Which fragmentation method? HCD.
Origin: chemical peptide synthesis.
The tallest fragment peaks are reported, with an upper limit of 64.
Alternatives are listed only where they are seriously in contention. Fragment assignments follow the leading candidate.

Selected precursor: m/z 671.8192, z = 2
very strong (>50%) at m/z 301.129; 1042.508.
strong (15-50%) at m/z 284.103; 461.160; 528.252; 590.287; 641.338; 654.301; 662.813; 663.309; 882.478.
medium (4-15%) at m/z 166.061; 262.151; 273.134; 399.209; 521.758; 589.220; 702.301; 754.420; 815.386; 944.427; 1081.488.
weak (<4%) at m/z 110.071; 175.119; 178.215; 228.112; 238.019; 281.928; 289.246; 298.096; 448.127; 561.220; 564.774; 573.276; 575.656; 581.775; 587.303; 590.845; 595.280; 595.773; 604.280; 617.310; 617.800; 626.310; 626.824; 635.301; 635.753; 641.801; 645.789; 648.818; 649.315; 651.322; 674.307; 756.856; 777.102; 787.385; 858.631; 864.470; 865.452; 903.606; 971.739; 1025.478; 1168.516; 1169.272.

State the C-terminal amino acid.
R = arginine.

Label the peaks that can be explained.
  175.119 y1
  262.151 y2
  399.209 y3
  528.252 y4
  641.338 y5
  754.420 y6
  882.478 y7
  1042.508 y8
  521.758 y8^2+
  590.287 y9^2+
  301.129 b2
  461.160 b3
  589.220 b4
  702.301 b5
  815.386 b6
  944.427 b7
  1081.488 b8
  1168.516 b9
  864.470 y7-H2O
  865.452 y7-NH3
  1025.478 y8-NH3
  581.775 y9-NH3^2+
  273.134 a2
  561.220 a4
  674.307 a5
  662.813 precursor-H2O^2+
  663.309 precursor-NH3^2+
  298.096 int. HC(+57.02)
  110.071 Imm-H

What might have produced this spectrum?
YHC(+57.02)QLIEHSR
Reliability: near certain

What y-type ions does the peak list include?
y1, y2, y3, y4, y5, y6, y7, y8 and y9.

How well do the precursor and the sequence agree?
Referenced to the computed m/z of 671.8197, the error is -0.7 ppm.